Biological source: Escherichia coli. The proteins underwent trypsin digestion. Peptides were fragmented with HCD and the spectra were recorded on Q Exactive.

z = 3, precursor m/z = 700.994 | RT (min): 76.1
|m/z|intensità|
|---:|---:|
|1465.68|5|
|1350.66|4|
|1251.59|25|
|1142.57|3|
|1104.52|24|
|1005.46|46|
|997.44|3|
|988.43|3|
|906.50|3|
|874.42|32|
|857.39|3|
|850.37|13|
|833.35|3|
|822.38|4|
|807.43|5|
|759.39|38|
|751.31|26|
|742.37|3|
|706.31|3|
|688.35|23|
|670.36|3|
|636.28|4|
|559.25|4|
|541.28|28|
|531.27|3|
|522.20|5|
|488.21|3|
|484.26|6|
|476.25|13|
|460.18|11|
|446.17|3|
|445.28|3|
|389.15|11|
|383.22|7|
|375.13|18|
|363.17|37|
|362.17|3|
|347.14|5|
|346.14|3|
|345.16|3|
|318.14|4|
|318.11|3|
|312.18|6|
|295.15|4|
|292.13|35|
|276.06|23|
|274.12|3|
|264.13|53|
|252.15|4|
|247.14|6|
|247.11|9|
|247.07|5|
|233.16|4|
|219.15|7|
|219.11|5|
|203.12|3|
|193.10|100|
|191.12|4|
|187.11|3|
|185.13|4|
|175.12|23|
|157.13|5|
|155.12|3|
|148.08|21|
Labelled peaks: 175.12: y1; 312.18: y2; 383.22: y3; 484.26: y4; 541.28: y5; 688.35: y6; 759.39: y7; 874.42: y8; 1005.46: y9; 1104.52: y10; 1251.59: y11; 1350.66: y12; 1465.68: y13; 292.13: b2; 363.17: b3; 476.25: b4; 636.28: b5; 751.31: b6; 850.37: b7; 997.44: b8; 295.15: y2-NH3; 742.37: y7-NH3; 857.39: y8-NH3; 988.43: y9-NH3; 345.16: b3-H2O; 193.10: a1; 264.13: a2; 822.38: a7; 157.13: internal AL-CO; 185.13: internal AL; 191.12: internal AF-CO; 219.11: internal AF; 219.15: internal VF-CO; 247.07: internal MD; 247.14: internal VF; 276.06: internal C[Carbamidomethyl]D; 318.11: internal MDA; 346.14: internal VMD; 362.17: internal DVF; 375.13: internal C[Carbamidomethyl]DV; 389.15: internal LC[Carbamidomethyl]D; 488.21: internal LC[Carbamidomethyl]DV; 522.20: internal C[Carbamidomethyl]DVF
Assignment: [Carbamidomethyl]-YAALC[Carbamidomethyl]DVFVMDAFGTAHR 0.75; else none of these 0.25
Measured neutral mass: 2099.960 Da